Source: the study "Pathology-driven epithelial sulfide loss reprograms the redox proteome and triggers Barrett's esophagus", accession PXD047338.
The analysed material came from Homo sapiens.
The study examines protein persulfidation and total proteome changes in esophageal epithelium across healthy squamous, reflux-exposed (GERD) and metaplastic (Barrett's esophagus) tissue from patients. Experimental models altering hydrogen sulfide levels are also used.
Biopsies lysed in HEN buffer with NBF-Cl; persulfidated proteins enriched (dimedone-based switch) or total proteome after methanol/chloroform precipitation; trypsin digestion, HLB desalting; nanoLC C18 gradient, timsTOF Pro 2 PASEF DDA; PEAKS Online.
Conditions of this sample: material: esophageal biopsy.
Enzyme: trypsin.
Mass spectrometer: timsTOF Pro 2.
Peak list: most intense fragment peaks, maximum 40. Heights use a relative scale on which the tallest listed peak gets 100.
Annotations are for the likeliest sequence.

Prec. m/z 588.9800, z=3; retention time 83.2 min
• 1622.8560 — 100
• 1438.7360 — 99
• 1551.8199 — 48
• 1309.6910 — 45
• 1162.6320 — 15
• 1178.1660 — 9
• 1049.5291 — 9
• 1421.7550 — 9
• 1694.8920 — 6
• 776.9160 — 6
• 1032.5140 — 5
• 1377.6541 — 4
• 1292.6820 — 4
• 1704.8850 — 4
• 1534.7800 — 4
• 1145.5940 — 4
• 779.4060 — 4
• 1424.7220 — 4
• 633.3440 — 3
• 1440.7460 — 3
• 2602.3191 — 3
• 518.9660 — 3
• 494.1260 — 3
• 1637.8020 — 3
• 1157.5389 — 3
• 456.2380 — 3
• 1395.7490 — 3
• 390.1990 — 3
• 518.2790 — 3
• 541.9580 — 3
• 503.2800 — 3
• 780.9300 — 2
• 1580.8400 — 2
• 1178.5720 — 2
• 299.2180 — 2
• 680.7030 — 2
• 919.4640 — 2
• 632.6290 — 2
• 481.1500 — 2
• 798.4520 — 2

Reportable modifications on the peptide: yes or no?
No, nothing to report.

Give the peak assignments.
779.41 [y6], 390.20 [y6^2+], 1049.53 [y8 +NR], 1162.63 [y9 +L], 1309.69 [y10 +F], 1438.74 [y11 +E], 1551.82 [y12 +L], 1622.86 [y13 +A], 456.24 [b5], 1032.51 [y8-NH3], 1145.59 [y9-NH3], 1292.68 [y10-NH3], 1534.78 [y12-NH3], 503.28 [internal LEFL]

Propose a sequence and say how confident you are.
AAALEFLNRFEEAKR
ID confidence: 99%